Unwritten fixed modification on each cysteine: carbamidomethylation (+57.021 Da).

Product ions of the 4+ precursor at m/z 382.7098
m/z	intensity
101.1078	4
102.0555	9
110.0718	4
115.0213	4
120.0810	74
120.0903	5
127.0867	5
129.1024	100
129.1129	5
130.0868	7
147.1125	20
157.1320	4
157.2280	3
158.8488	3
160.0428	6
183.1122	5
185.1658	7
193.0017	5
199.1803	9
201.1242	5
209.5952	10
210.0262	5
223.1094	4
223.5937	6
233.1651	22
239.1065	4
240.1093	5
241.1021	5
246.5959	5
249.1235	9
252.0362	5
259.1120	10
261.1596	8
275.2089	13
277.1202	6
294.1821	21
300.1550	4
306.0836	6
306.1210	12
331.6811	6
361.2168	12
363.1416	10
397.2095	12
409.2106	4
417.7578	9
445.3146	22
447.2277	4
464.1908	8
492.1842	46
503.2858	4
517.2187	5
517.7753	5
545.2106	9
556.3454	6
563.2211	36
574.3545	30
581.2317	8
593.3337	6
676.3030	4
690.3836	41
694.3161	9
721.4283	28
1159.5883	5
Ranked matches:
* EGHGEALLFEGIKK - 0.99
PTMs: none
Calculated monoisotopic mass: 1526.8093 Da
Mass error: +0.5 ppm
Share of listed intensity explained: 68%
Bond coverage: 7 of 13
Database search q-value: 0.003
Protein's organism: Homo sapiens
Measured neutral mass: 1526.810 Da
Termini: one end was not made by the enzyme
Peak labels: 147.1125 = y1 +K; 275.2089 = y2 +K; 445.3146 = y4 +GI; 574.3545 = y5 +E; 721.4283 = y6 +F; 361.2168 = y6^2+; 417.7578 = y7^2+ +L; 581.2317 = b6; 694.3161 = b7 +L; 129.1024 = y1-18; 130.0868 = y1-17; 556.3454 = y5-18; 306.1210 = b3-18; 363.1416 = b4-18; 492.1842 = b5-18; 246.5959 = b5-18^2+; 563.2211 = b6-18; 676.3030 = b7-18; 102.0555 = a1; 233.1651 = internal LF-28; 249.1235 = internal FE-28; 261.1596 = internal LF; 277.1202 = internal FE; 300.1550 = internal EGI; 447.2277 = internal LFEG; 503.2858 = internal LLFE; 101.1078 = immonium K; 110.0718 = immonium H; 120.0810 = immonium F

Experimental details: Peptides were produced with trypsin as the protease. Precursors were fragmented using HCD; instrument: Q Exactive.